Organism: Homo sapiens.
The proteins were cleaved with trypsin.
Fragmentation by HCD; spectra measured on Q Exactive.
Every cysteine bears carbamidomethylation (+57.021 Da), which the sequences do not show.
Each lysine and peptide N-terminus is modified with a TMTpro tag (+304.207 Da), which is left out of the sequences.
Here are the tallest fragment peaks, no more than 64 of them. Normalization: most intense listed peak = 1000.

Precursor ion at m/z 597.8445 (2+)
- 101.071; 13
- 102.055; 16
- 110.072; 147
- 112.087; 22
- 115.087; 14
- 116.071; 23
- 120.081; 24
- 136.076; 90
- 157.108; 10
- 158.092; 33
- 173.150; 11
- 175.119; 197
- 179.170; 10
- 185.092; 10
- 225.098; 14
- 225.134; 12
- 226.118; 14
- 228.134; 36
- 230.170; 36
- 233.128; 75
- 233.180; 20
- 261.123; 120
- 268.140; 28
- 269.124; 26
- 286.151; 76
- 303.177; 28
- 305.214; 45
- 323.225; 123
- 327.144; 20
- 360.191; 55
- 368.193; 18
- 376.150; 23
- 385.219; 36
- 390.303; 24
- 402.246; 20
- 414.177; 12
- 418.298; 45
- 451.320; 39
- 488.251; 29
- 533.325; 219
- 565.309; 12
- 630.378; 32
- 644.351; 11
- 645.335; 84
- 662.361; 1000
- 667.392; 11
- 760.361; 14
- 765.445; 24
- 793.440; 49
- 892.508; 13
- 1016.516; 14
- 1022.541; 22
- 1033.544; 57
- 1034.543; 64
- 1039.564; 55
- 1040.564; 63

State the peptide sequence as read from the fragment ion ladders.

The precursor at m/z 597.8445 with charge 2+ has a neutral mass of 1193.674 Da.

Reading from the C-terminal end, the y series starts at water plus a proton (19.018):
y1 175.119: +156.101 = R
y2 303.177: +128.058 = Q
y3 402.246: +99.069 = V
y4 565.309: +163.063 = Y
y5 662.361: +97.052 = P
From the final y ion to the whole peptide (MH+): 532.32 = perhaps D + L/I, or E + V, after taking off the terminal +304.21 (order unknown)

For the b series, read from the N-terminus and start from a proton (1.007):
b1 418.298: +417.291 = L/I with the terminal +304.21
b2 533.325: +115.027 = D
b3 630.378: +97.053 = P
b4 793.440: +163.062 = Y
b5 892.508: +99.068 = V
Going from the last b ion to the whole peptide (MH+ minus water): 284.16 = perhaps Q + R (order unknown)

The spectrum matches LDPYVQR, whose calculated mass is 1193.673 Da. The steps do not tell L from I, so the letters chosen there are not shown by the ladders.

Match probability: 0.99
Fragment assignments: 175.119 is y1+; 303.177 is y2+; 402.246 is y3+; 565.309 is y4+; 662.361 is y5+; 418.298 is b1+; 533.325 is b2+; 630.378 is b3+; 793.440 is b4+; 892.508 is b5+; 157.108 is y1-H2O+; 158.092 is y1-NH3+; 286.151 is y2-NH3+; 385.219 is y3-NH3+; 645.335 is y5-NH3+; 760.361 is y6-NH3+; 390.303 is a1+; 765.445 is a4+; 228.134 is internal VQ; 233.128 is internal PY-CO; 261.123 is internal PY; 360.191 is internal PYV; 376.150 is internal DPY; 488.251 is internal PYVQ; 101.071 is immonium Q; 112.087 is immonium R-NH3; 136.076 is immonium Y; 305.214 is tag ion